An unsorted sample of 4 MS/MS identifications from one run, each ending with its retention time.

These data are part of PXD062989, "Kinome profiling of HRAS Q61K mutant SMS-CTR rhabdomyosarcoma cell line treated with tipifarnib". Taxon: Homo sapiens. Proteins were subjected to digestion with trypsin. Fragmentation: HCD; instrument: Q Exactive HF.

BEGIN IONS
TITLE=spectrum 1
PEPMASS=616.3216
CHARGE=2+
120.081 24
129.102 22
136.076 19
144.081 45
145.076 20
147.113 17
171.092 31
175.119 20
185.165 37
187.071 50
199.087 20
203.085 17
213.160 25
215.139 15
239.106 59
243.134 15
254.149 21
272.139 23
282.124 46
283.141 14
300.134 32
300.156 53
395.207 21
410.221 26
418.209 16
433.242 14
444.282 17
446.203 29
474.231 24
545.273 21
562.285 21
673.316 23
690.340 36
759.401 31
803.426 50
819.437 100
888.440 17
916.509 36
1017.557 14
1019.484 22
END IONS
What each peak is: y1 +R 175.119 | y4 +PSD 474.231 | y7 +SVV 759.401 | y8 +E 888.440 | y9 +M 1019.484 | b2 +LV 213.160 | a2 185.165
Proposed peptide: LVMESVVPSDR
Reliability: firm
RT (min): 44.1

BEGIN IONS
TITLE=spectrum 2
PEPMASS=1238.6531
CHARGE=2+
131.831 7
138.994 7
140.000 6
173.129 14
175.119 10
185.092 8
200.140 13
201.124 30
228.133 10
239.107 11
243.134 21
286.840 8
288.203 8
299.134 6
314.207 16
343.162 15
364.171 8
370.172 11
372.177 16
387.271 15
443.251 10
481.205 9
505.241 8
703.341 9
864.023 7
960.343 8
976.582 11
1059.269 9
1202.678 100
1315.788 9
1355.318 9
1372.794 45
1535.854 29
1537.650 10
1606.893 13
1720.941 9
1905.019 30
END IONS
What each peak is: y1 +R 175.119 | y2 +L 288.203 | y3 +V 387.271 | y8 976.582 | y10 +PE 1202.678 | y12 +GL 1372.794 | y13 +Y 1535.854 | y14 +A 1606.893 | y15 +N 1720.941 | y17 +PS 1905.019 | b2 +TV 201.124 | b3 +L 314.207 | b4 +E 443.251 | a2 173.129 | int PS 185.092 | int LE 243.134 | int PSN 299.134 | int PSNA 370.172 | int LEE 372.177
Proposed peptide: TVLEEPSNAYGLPESEFLIVLR
Reliability: firm
RT (min): 118.8

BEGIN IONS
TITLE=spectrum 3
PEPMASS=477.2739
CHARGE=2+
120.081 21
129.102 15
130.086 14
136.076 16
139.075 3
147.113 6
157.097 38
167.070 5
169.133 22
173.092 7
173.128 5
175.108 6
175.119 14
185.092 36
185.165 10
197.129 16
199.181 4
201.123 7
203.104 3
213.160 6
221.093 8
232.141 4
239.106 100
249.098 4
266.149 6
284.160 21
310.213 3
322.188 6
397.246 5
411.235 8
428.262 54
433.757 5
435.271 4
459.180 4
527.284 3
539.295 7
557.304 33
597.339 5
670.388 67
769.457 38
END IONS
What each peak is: y1 +R 175.119 | y2 +G 232.141 | y4 +PV 428.262 | y5 +E 557.304 | y6 +L 670.388 | y7 +V 769.457 | y8^2 +P 433.757 | b2 +SP 185.092 | b3 +V 284.160 | b4 +L 397.246 | y4-NH3 411.235 | y5-H2O 539.295 | b3-H2O 266.149 | a2 157.097 | int PV-CO 169.133 | int VL-CO 185.165 | int PV 197.129 | int VL 213.160 | int PVL 310.213
Proposed peptide: SPVLEPVGR
Reliability: firm
RT (min): 27.8

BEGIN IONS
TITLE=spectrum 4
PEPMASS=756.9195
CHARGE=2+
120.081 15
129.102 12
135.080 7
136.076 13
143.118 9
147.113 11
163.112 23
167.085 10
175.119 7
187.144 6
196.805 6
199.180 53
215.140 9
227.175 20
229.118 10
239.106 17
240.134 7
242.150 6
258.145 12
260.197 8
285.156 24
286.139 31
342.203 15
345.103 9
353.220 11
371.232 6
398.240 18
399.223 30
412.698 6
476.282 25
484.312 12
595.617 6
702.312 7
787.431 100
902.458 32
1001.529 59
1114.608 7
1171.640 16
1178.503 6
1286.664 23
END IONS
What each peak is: y1 +R 175.119 | y4 +STL 476.282 | y7 +PVD 787.431 | y8 +D 902.458 | y9 +V 1001.529 | y10 +I 1114.608 | y11 +G 1171.640 | y12 +D 1286.664 | b2 +IL 227.175 | b3 +D 342.203 | b4 +G 399.223 | a2 199.180 | a4 371.232 | int TL-CO 187.144 | int TL 215.140 | int LD 229.118 | int LDG 286.139
Proposed peptide: ILDGIVDPVDSTLR
Reliability: firm
RT (min): 91.6